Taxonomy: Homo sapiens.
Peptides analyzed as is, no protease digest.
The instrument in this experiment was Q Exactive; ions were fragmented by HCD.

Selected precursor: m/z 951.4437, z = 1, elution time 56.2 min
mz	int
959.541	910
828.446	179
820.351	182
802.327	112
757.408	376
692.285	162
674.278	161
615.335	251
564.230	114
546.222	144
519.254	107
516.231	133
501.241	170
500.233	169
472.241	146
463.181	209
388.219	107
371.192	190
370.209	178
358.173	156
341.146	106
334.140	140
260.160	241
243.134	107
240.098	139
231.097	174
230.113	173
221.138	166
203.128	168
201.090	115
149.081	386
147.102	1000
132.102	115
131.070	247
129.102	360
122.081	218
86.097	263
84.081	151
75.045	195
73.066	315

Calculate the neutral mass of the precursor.
Neutral mass: 950.436 Da; formula: (m/z − 1.00728) × 1.

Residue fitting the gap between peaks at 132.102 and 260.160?
Spacing 128.058 -> glutamine (Q), residue mass 128.059.

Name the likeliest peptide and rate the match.
FDAETQQL
How sure: very strong

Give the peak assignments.
86.10 is Imm-L/I, 132.10 is y1, 260.16 is y2, 334.14 is b3, 358.17 is internal TQQ, 370.21 is y3-H2O, 388.22 is y3, 463.18 is b4, 472.24 is y4-NH3, 546.22 is b5-H2O, 564.23 is b5, 674.28 is b6-H2O, 692.29 is b6, 820.35 is b7

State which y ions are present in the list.
y1, y2 and y3.

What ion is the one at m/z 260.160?
The annotation at m/z 260.160 is y2, which stands for the last 2 residues (QL), charge 1+.

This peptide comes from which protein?
MIF4G domain-containing protein (MIF4GD, A9UHW6), residues 14 to 21.

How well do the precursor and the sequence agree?
The mass error is +2.0 ppm, as the calculated m/z is 951.4418.